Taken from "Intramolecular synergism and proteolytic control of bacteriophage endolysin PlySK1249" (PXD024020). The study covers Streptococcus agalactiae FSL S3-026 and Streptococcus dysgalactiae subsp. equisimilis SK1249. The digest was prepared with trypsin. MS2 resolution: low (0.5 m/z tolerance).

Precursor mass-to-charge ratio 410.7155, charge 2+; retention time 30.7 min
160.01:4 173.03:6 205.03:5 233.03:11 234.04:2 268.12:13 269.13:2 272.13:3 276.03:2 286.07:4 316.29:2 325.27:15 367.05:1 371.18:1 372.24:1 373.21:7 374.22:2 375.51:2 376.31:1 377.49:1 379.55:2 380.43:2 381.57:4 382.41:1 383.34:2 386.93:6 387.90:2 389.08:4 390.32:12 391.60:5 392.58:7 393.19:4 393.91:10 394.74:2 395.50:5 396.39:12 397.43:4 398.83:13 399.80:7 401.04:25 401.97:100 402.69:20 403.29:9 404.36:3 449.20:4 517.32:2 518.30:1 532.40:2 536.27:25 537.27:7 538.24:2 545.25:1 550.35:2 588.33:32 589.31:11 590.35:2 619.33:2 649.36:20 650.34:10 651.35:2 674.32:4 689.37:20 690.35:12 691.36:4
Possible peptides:
1. MTAQLEK - confident
Mods: none
Molecular formula: C34H61N9O12S
Mass error: +0.5 ppm
Intensity explained: 39%
Bond coverage: 3 of 6
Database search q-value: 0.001
Observed mass: 819.416 Da
Order taken from the database: A3-E6
Annotation: [(205.03, "a2"), (233.03, "b2"), (286.07, "b3-18"), (401.97, "precursor-18(2+)"), (588.33, "y5"), (589.31, "y5 iso1"), (674.32, "b6"), (689.37, "y6"), (690.35, "y6 iso1")]